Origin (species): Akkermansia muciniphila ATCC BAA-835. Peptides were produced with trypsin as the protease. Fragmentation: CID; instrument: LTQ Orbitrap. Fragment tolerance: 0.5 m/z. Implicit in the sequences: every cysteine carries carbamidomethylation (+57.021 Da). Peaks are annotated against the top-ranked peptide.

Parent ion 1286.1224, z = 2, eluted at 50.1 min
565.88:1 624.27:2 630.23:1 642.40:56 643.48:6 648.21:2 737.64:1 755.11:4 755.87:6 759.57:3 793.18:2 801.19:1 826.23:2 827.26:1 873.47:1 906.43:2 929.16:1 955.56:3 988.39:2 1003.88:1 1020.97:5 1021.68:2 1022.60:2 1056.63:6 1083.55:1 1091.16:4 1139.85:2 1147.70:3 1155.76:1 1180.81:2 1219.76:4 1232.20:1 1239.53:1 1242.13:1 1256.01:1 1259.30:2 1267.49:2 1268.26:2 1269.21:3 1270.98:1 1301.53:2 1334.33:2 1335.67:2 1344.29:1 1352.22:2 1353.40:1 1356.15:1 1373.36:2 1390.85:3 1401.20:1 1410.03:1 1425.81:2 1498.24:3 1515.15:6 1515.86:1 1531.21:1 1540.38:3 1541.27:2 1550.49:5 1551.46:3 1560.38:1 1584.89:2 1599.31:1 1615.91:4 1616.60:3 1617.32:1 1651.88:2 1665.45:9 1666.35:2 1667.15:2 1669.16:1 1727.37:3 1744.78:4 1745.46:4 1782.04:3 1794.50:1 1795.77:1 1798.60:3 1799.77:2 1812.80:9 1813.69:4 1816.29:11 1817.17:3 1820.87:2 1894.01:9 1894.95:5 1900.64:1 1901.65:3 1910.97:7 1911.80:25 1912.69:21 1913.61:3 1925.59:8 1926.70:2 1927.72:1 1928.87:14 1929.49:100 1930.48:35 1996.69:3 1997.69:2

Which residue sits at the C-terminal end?
R = arginine.

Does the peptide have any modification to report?
No reportable modification.

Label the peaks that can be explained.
[(1929.49, "b17"), (642.40, "y5"), (1930.48, "b17 isotope"), (1911.80, "b17-H2O"), (1816.29, "b16"), (1665.45, "y14"), (1812.80, "y15"), (1925.59, "y16"), (643.48, "y5 isotope"), (1550.49, "y13"), (1745.46, "b15"), (755.11, "y6"), (1813.69, "y15 isotope"), (1727.37, "b15-H2O"), (1996.69, "y17"), (1817.17, "b16 isotope"), (1798.60, "b16-H2O"), (1901.65, "a17"), (1551.46, "y13 isotope"), (1616.60, "b14"), (1498.24, "b13-NH3"), (1799.77, "b16-H2O isotope"), (1997.69, "y17 isotope"), (1926.70, "y16 isotope"), (826.23, "y7"), (1666.35, "y14 isotope"), (827.26, "y7 isotope")]

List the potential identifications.
1. FELGQALFDCGNYTEAIPELQR (confidence 99%)

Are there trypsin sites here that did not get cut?
No, none.

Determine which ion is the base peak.
For m/z 1929.49, the assignment is b17: the first 17 residues (FELGQALFDCGNYTEAI), charge 1+.

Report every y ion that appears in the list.
y5, y6, y7, y13, y14, y15, y16 and y17.